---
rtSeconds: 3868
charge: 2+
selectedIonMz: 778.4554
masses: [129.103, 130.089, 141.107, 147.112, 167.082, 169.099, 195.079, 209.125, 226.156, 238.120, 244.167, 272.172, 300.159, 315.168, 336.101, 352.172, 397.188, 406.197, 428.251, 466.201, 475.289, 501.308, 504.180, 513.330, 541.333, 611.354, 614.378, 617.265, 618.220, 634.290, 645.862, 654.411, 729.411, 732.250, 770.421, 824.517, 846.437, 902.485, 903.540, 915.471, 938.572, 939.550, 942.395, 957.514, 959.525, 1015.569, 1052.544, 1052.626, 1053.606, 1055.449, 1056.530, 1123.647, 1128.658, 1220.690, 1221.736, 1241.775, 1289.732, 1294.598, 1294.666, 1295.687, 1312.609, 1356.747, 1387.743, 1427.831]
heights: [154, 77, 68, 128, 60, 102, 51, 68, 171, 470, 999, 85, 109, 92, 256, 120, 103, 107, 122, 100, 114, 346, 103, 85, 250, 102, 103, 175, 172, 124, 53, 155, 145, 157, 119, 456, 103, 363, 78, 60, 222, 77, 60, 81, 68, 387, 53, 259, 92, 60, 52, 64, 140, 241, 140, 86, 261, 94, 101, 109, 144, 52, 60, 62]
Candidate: KADLILGEIQSQIK, probability 0.99
Modifications: none
Error: -1.2 ppm
Explained intensity: 21%
Bonds covered: 8 of 13
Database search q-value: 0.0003
Order not shown by the fragments: G7-Q10, S11-I13
Fragment matches: {"y(9)": 1015.569, "y(8)": 902.485, "b(5)": 541.333, "b(6)": 654.411, "y(1)-H2O": 129.103, "y(10)": 1128.658, "y(1)": 147.112, "b(4)": 428.251, "y(4)": 475.289, "b(3)": 315.168, "y(13)": 1427.831, "y(12)": 1356.747}

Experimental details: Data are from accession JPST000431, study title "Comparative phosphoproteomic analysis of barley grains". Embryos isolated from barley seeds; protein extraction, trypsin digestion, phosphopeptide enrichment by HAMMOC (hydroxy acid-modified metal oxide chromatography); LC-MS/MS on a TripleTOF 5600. Sample details: organism: Hordeum vulgare; material: seed embryo; extract: phosphopeptide enrichment (HAMMOC). Protease: trypsin. MS instrument: TripleTOF 5600.